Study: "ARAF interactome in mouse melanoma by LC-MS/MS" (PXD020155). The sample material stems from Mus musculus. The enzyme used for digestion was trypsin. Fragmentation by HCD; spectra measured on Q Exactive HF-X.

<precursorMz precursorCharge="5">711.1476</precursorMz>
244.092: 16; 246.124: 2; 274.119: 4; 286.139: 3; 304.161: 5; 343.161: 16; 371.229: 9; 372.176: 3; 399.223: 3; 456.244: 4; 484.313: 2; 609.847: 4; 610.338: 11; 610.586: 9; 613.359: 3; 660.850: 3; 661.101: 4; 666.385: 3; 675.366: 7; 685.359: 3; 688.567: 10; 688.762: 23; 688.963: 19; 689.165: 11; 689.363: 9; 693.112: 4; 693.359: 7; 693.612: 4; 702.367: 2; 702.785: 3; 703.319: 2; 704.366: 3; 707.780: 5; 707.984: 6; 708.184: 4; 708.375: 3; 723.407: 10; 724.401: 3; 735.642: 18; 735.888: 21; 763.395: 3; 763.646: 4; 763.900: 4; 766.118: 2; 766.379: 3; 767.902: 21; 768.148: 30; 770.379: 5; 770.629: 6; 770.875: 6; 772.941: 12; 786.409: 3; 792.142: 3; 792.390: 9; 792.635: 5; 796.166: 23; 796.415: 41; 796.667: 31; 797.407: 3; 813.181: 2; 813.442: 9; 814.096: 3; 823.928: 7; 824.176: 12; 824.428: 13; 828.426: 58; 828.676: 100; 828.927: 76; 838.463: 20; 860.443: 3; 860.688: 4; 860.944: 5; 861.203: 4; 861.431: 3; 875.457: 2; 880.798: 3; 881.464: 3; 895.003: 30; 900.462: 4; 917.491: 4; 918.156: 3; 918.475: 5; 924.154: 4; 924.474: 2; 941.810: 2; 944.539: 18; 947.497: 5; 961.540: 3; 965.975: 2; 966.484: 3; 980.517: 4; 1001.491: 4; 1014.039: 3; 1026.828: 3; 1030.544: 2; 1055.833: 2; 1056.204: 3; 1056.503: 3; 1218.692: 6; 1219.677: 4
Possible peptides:
1) LSWSPDGHYLVSAHAMNNSGPTAQIIEREGWK | 0.90
PTMs: none | Mass error: -1.0 ppm | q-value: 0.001 | Source protein: Protein HIRA (Hira, Q61666) | Species: Mus musculus | Order not shown by the fragments: L1-W3, P5-V11, S12-H14, S19-I25, I26-E27, R28-K32
Annotated peaks:
ion	m/z
y5	675.366
y7	917.491
y14 2+	786.409
y16 2+	900.462
y17 2+	965.975
y18 2+	1001.491
y21 3+	766.379
y28 3+	1026.828
y29 3+	1055.833
y17 2+ 13C	966.484